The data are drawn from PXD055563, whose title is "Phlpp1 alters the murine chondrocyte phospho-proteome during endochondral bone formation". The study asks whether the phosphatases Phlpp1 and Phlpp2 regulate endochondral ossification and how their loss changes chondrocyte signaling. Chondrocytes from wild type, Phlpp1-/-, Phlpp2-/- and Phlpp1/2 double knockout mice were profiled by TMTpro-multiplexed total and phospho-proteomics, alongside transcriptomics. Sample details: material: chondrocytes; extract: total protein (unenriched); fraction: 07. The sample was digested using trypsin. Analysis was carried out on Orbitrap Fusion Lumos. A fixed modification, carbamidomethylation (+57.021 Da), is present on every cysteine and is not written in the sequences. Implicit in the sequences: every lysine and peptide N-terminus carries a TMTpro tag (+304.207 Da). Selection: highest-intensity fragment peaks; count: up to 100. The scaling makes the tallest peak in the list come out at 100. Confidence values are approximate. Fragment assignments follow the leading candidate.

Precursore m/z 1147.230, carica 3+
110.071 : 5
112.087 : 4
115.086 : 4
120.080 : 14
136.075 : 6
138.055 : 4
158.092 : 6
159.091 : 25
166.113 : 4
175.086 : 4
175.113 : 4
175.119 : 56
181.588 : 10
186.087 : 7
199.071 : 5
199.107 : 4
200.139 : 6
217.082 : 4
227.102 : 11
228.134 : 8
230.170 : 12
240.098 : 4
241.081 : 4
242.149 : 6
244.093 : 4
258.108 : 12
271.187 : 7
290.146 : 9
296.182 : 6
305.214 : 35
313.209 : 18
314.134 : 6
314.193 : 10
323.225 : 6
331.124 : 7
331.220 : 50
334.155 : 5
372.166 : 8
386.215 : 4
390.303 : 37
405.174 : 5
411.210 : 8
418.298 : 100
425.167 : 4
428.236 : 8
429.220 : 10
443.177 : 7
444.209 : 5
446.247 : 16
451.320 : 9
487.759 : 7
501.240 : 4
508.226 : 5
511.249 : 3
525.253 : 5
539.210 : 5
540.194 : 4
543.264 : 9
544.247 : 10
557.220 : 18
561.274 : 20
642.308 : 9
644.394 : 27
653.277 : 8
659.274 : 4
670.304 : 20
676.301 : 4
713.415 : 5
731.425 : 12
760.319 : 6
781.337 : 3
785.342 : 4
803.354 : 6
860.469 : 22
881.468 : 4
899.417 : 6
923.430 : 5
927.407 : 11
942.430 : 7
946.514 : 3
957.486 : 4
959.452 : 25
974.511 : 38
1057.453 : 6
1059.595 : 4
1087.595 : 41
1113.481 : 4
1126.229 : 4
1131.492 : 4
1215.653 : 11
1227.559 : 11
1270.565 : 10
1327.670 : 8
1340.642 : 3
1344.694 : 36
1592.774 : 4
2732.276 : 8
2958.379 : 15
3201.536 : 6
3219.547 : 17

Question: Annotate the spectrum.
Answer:
immonium R-NH3	112.087
immonium F	120.080
y1-NH3	158.092
immonium W	159.091
y2 2+	166.113
y1	175.119
internal AN	186.087
internal ES-H2O	199.071
internal PE-CO	199.107
internal NL-CO	200.139
internal ES	217.082
internal PE	227.102
internal NL	228.134
internal QE-H2O	240.098
internal LQ	242.149
internal EN	244.093
internal QE	258.108
intact tag	305.214
y2-H2O	313.209
internal PES	314.134
y2-NH3	314.193
internal SEN	331.124
y2	331.220
internal FW	334.155
internal WAN	372.166
a1	390.303
internal QEF	405.174
b1	418.298
y3-H2O	428.236
y3-NH3	429.220
internal PESE	443.177
internal SENL	444.209
y3	446.247
y4-H2O	543.264
y4-NH3	544.247
internal PESEN	557.220
y4	561.274
b3	644.394
y5-NH3	659.274
internal PESENL	670.304
y5	676.301
b4-H2O	713.415
b4	731.425
y6-NH3	760.319
b5	860.469
a6	946.514
b6-NH3	957.486
y8-CH4SO	959.452
b6	974.511
a7	1059.595
b7	1087.595
b8	1215.653
b9-NH3	1327.670
b9	1344.694
y24-CH4SO	2732.276
y26-CH4SO	2958.379

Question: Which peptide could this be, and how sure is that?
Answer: LPESENLQEFWANLIGGVDM(ox)VTDDDRR (confident, 99%)

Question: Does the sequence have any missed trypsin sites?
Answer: 1, namely after R26.

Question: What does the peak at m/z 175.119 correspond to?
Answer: m/z 175.119 is assigned as y1, that is, the last residue (R), charge 1+.

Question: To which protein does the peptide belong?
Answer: Fatty acid synthase (Fasn, P19096), residues 13 to 39.